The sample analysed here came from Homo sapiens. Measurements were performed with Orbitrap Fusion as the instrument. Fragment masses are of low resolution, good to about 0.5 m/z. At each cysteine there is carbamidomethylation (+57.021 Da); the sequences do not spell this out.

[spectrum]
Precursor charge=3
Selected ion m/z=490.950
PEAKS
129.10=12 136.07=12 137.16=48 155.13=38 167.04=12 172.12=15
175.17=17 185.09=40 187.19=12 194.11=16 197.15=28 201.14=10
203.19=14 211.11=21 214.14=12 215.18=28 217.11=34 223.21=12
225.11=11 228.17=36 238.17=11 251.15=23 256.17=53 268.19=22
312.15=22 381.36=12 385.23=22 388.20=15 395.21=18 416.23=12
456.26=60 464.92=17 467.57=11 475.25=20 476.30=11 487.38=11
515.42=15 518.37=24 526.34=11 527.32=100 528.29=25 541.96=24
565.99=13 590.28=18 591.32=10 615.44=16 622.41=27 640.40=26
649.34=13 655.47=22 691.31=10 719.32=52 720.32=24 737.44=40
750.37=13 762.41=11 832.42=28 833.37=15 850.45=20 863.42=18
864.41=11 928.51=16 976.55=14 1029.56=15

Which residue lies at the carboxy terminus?
K = lysine.

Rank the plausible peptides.
  VQLTTCIHHIIK[+8.0142] | 99%

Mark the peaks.
y1-H2O 137.16
y1 155.13
b2 228.17
y10 2+ 622.41
y4 518.37
y2-NH3 251.15
y6 2+ 385.23
y5 655.47
y2 268.19
b2-NH3 211.11
y7 2+ 464.92
y7 928.51
y8 2+ 515.42
y8 1029.56
y9 2+ 565.99
y3 381.36
b5-NH3 526.34

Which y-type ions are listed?
y1, y2, y3, y4, y5, y6, y7, y8, y9 and y10.

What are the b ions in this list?
b2.

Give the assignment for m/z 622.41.
The m/z 622.41 peak is y10 2+, meaning the last 10 residues (LTTCIHHIIK), charge 2+.